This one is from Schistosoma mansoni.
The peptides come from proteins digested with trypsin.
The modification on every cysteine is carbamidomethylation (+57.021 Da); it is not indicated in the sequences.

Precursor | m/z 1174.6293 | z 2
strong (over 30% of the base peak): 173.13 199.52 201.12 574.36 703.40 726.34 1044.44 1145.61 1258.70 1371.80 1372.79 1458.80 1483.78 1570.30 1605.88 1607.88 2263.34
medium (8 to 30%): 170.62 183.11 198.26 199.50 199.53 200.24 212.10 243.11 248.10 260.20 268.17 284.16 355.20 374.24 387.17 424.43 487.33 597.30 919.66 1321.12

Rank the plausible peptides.
TVTANQQFSILNSQIESLNIK, 0.99

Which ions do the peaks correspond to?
{"y2": 260.20, "y3": 374.24, "y4": 487.33, "y5": 574.36, "y6": 703.40, "y10": 1145.61, "y11": 1258.70, "y12": 1371.80, "y13": 1458.80, "y14": 1605.88, "b2": 201.12, "b2-H2O": 183.11, "b3-H2O": 284.16, "b4-H2O": 355.20, "b6-H2O": 597.30, "b7-NH3": 726.34, "a2": 173.13, "int NQ": 243.11}

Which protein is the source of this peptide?
Putative prefoldin subunit (G4VL14), residues 17 to 37.

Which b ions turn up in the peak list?
b2.